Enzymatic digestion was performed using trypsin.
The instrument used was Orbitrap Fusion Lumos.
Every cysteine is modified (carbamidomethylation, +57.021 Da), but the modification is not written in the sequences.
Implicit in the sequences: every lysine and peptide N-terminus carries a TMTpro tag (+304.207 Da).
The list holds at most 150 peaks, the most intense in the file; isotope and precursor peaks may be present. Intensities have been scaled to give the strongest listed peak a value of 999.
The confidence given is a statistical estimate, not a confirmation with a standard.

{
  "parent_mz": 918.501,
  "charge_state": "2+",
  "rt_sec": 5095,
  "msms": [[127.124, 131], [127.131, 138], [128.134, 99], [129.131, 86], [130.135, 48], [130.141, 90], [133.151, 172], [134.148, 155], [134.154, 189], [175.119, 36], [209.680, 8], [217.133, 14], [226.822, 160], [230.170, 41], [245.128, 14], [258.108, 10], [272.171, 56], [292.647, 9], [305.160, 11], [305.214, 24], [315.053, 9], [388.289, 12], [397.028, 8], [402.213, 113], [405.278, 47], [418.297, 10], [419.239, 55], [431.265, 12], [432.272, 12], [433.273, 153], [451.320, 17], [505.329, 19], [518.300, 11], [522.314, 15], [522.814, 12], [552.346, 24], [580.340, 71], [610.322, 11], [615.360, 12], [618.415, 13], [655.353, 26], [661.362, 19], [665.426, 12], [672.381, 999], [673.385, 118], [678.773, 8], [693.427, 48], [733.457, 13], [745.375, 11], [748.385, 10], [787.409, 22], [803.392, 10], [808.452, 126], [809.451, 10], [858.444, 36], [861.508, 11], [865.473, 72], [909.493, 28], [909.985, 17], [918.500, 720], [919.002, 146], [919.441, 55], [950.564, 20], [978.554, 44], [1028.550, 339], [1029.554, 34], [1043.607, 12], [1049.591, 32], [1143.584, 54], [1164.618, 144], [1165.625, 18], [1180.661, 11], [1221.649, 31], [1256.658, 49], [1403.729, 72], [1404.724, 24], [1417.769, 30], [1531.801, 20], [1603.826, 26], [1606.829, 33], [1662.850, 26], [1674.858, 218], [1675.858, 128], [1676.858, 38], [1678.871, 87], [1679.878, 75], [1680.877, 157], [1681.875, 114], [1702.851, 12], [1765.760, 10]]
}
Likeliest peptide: QFLDGIADGPVPFR
Match confidence: 99%
Monoisotopic mass: 1834.9902 Da; Intensity explained: 76%; Measured neutral mass: 1834.987 Da; Residues whose order the peaks leave open: P10-V11, P12-F13
Assignments:
  175.119 y1
  419.239 y3
  615.360 y5
  672.381 y6
  787.409 y7
  858.444 y8
  1028.550 y10
  1143.584 y11
  1256.658 y12
  1403.729 y13
  433.273 b1
  580.340 b2
  693.427 b3
  808.452 b4
  865.473 b5
  978.554 b6
  1049.591 b7
  1164.618 b8
  1221.649 b9
  1417.769 b11
  305.160 y2-NH3
  402.213 y3-NH3
  655.353 y6-NH3
  405.278 a1
  552.346 a2
  665.426 a3
  950.564 a6
  909.493 p-H2O++
  918.500 p++
  217.133 int PF-CO
  245.128 int PF
  305.214 whole tag
  127.124 reporter ion
  127.131 reporter ion
  128.134 reporter ion
  129.131 reporter ion
  130.135 reporter ion
  130.141 reporter ion
  133.151 reporter ion
  134.148 reporter ion
  134.154 reporter ion
  673.385 y6 isotope
  809.451 b4 isotope
  919.002 p++ isotope
  1029.554 y10 isotope
  1165.625 b8 isotope
  1404.724 y13 isotope